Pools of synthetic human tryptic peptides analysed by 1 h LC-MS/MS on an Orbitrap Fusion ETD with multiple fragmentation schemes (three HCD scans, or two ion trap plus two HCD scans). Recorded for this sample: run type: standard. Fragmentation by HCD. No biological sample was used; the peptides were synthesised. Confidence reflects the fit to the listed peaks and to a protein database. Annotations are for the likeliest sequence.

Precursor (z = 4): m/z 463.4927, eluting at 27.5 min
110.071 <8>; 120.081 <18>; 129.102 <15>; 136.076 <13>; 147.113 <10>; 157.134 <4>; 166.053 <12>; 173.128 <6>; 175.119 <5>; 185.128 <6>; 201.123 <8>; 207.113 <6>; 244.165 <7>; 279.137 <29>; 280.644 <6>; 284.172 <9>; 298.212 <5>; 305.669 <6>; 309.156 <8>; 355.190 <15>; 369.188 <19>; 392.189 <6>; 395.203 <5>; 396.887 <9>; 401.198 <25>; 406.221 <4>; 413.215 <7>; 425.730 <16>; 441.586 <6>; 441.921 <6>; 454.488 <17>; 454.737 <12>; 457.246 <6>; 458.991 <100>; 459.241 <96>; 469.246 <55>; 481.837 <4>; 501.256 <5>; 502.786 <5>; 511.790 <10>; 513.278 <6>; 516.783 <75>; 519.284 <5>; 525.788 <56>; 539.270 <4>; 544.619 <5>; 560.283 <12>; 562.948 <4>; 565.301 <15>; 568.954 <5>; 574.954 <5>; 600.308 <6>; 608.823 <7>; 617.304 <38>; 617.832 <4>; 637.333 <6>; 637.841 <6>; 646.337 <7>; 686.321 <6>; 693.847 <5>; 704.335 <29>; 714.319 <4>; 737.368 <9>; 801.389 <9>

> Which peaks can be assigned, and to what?
147.113 y1; 284.172 y2; 413.215 y3; 207.113 y3 2+; 560.283 y4; 280.644 y4 2+; 617.304 y5; 309.156 y5 2+; 704.335 y6; 801.389 y7; 401.198 y7 2+; 501.256 y9 2+; 513.278 b5; 600.308 b6; 737.368 b7; 369.188 b7 2+; 425.730 b8 2+; 469.246 b9 2+; 525.788 b10 2+; 617.832 b12 2+; 646.337 b13 2+; 568.954 b16 3+; 129.102 y1-H2O; 395.203 y3-H2O; 686.321 y6-H2O; 392.189 y7-H2O 2+; 516.783 b10-H2O 2+; 608.823 b12-H2O 2+; 637.333 b13-H2O 2+; 458.991 p-H2O 4+; 459.241 p-NH3 4+; 173.128 int. IS-CO; 201.123 int. IS; 110.071 imm. H; 120.081 imm. F

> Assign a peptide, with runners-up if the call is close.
{"LREGGSHISLPSGFEHK": "99%"}